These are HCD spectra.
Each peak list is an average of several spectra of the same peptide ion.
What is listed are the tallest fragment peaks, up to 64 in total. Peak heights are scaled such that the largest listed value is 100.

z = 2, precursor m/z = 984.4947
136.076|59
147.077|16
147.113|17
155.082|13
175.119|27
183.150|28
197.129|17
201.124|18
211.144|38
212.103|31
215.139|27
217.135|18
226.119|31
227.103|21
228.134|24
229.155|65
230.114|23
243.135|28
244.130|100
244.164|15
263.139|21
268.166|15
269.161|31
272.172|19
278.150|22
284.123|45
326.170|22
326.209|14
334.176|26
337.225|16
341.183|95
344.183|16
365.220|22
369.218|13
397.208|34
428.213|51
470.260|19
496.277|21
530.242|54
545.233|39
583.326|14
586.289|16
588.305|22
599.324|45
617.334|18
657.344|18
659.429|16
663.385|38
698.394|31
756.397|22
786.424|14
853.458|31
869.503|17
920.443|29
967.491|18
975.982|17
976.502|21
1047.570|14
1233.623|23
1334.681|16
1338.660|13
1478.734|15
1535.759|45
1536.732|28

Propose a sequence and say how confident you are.
GLYVGGSTGEAFLQNVAER
P(correct): 99%

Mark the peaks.
175.119 = y1; 588.305 = y5; 976.502 = y8; 1047.570 = y9; 1233.623 = y11; 617.334 = y11 2+; 1334.681 = y12; 1478.734 = y14; 1535.759 = y15; 334.176 = b3; 975.982 = parent-NH3 2+; 136.076 = imm(Y)

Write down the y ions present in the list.
y1, y5, y8, y9, y11, y12, y14 and y15.

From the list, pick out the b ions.
b3.

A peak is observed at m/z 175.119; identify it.
The peak at m/z 175.119 belongs to y1, i.e. the last residue (R), charge 1+.